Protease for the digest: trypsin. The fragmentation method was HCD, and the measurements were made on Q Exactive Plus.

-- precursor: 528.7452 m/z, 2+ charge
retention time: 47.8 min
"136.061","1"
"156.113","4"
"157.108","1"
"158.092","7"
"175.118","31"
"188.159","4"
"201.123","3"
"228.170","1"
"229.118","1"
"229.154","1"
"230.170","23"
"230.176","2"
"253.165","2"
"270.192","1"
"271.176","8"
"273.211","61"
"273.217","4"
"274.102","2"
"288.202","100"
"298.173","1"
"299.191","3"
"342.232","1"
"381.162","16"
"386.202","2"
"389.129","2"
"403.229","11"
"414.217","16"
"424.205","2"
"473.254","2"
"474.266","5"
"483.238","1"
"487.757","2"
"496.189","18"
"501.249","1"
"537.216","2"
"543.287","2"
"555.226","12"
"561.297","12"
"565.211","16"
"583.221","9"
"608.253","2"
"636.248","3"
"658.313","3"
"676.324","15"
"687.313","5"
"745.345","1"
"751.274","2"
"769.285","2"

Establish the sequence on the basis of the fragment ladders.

A neutral mass of 1055.476 Da follows from the precursor at m/z 528.7452 with charge 2+.

Start at 19.018 (water plus a proton) and follow the y series from the C-terminus:
y1 175.118: +156.100 = R
y2 288.202: +113.084 = L/I
y3 403.229: +115.027 = D
y4 474.266: +71.037 = A
y5 561.297: +87.031 = S
y6 676.324: +115.027 = D
Interval from the last y ion to the full peptide (MH+): 380.16 = C(+47.98) with the terminal +229.16

From a start of one proton (1.007), the b ions read from the N-terminal end:
b1 381.162: +380.155 = C(+47.98) with the terminal +229.16
b2 496.189: +115.027 = D
b3 583.221: +87.032 = S
b ion 769.285: +186.064 = a gap (could be W, or A + D, or E + G, in either order)
From the last b ion up to MH+ less water: 269.19 = a gap (could be L/I + R, in either order)

The sequence assigned to this spectrum is [TMT6plex]-C[Trioxidation]DSADLR, and its computed mass is 1055.476 Da. The steps do not tell L from I, so the letters chosen there are not shown by the ladders.

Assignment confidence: very likely
Assigned peaks:
y1: 175.118
y2: 288.202
y3: 403.229
y4: 474.266
y5: 561.297
y6: 676.324
b1: 381.162
b2: 496.189
b3: 583.221
b5: 769.285
y1-H2O: 157.108
y1-NH3: 158.092
y2-H2O: 270.192
y2-NH3: 271.176
y3-NH3: 386.202
y5-H2O: 543.287
y6-H2O: 658.313
b3-H2O: 565.211
b4-H2O: 636.248
b5-H2O: 751.274
a3: 555.226
internal DL-CO: 201.123
internal DL: 229.118
internal DSA: 274.102
internal DSAD: 389.129
cleaved tag: 230.170